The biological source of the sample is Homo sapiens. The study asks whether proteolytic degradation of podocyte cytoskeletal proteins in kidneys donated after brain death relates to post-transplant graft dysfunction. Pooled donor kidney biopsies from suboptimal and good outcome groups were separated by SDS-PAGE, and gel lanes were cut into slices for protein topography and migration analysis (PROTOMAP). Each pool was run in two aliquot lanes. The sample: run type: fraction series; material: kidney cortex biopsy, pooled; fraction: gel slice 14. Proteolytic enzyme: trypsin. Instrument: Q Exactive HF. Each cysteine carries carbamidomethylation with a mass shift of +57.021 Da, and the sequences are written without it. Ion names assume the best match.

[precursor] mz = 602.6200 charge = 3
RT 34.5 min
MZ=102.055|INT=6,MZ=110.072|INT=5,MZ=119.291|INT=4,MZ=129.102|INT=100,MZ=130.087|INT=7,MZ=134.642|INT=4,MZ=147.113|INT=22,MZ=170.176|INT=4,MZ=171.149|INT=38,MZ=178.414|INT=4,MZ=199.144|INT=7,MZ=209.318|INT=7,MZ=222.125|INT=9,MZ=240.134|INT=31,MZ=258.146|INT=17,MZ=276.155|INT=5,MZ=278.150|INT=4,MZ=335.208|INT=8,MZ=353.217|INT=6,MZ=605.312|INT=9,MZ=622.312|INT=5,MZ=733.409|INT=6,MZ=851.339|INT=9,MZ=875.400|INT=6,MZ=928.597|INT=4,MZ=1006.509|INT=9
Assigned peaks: 102.06 = imm. E, 129.10 = y1-H2O, 130.09 = y1-NH3, 147.11 = y1, 222.13 = b2-H2O, 240.13 = b2, 258.15 = y2-H2O, 276.16 = y2, 335.21 = b3-H2O, 353.22 = b3, 605.31 = y5, 733.41 = y6
Assignment: (-17.03)-QKLEEDAEM(+15.99)KSLEEK
Assignment confidence: 90%
Theoretical neutral mass: 1804.8401 Da | Error: -1.0 ppm | Share of listed intensity explained: 67% | Bond coverage: 6 of 14 | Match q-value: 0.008 | Source protein: Lupus La protein (SSB, P05455) | Species: Homo sapiens